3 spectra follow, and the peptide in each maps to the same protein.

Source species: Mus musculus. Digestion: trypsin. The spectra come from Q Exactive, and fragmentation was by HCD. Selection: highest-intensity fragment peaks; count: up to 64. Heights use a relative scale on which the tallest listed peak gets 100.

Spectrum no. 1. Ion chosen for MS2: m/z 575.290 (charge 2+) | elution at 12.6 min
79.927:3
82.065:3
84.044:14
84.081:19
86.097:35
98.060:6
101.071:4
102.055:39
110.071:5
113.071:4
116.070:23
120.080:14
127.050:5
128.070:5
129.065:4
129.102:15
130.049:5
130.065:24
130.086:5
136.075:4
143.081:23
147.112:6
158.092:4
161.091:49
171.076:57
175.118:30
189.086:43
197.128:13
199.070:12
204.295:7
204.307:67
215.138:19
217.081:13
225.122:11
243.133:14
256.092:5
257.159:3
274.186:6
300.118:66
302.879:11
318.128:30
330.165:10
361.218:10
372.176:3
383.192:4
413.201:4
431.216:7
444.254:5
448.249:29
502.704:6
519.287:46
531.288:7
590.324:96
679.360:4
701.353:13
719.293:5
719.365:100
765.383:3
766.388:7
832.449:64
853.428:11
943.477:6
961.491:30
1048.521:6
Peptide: TSELEAASSVR, 99%
Annotation:
immonium E-H2O: 84.04
immonium L/I: 86.10
immonium E: 102.06
int(AA): 143.08
y1-NH3: 158.09
a2: 161.09
b2-H2O: 171.08
y1: 175.12
b2: 189.09
int(SE-H2O): 199.07
int(EL-CO): 215.14
int(SE): 217.08
int(EL-H2O): 225.12
int(EL): 243.13
y2-NH3: 257.16
y2: 274.19
b3-H2O: 300.12
b3: 318.13
int(SEL): 330.17
y3: 361.22
int(ELE): 372.18
b4-H2O: 413.20
b4: 431.22
y4: 448.25
y5: 519.29
y6: 590.32
y7-H2O: 701.35
y7: 719.37
y8: 832.45
y9-H2O: 943.48
y9: 961.49
y10: 1048.52

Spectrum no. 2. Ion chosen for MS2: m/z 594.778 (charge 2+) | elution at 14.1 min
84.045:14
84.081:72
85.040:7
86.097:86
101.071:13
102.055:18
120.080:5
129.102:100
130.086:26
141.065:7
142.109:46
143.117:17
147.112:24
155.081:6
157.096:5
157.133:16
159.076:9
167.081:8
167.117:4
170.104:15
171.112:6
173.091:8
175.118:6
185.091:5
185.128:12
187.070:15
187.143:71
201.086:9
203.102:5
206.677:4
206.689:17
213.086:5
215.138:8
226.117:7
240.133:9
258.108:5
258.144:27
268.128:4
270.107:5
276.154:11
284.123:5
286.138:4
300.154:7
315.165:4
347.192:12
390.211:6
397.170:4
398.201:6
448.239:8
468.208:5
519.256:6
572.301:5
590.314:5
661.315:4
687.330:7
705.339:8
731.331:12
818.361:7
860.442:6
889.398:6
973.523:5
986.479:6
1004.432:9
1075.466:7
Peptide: IADASPDEGWK, 99%
Annotation:
immonium E-H2O: 84.05
immonium K-NH3: 84.08
immonium L/I: 86.10
immonium E: 102.06
y1-H2O: 129.10
y1-NH3: 130.09
y1: 147.11
a2: 157.13
b2-H2O: 167.12
b2: 185.13
int(ADA): 258.11
b3: 300.15
y3: 390.21
y4: 519.26
y6: 731.33
y7: 818.36
y8: 889.40
y9: 1004.43
y10: 1075.47

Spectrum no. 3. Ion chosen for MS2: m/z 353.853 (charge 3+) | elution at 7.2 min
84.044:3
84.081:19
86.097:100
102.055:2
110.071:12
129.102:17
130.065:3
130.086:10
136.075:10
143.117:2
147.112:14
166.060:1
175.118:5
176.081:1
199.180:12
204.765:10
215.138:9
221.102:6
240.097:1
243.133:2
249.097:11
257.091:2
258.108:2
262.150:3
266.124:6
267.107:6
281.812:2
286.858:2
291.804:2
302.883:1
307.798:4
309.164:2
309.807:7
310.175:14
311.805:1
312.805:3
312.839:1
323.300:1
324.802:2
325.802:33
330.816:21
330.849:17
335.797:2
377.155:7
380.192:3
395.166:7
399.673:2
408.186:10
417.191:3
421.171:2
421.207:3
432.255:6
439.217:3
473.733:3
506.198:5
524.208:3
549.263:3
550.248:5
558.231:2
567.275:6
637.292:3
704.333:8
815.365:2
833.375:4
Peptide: LIEHQEYK, 99%
Annotation:
immonium E-H2O: 84.04
immonium K-NH3: 84.08
immonium L/I: 86.10
immonium E: 102.06
immonium H: 110.07
y1-H2O: 129.10
y1-NH3: 130.09
immonium Y: 136.08
y1: 147.11
a2: 199.18
int(IE-CO): 215.14
int(QE-H2O): 240.10
int(IE): 243.13
int(EH-H2O): 249.10
int(QE): 258.11
int(HQ): 266.12
int(EH): 267.11
y2: 310.18
int(EHQ-H2O): 377.16
int(IEH): 380.19
int(EHQ): 395.17
y6-H2O++: 408.19
y6++: 417.19
int(QEY): 421.17
y3-H2O: 421.21
y3: 439.22
y7++: 473.73
int(EHQE): 524.21
y4-H2O: 549.26
y4-NH3: 550.25
int(HQEY): 558.23
y4: 567.28
y5: 704.33
y6-H2O: 815.37
y6: 833.38

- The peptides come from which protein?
  Titin (Ttn, A2ASS6).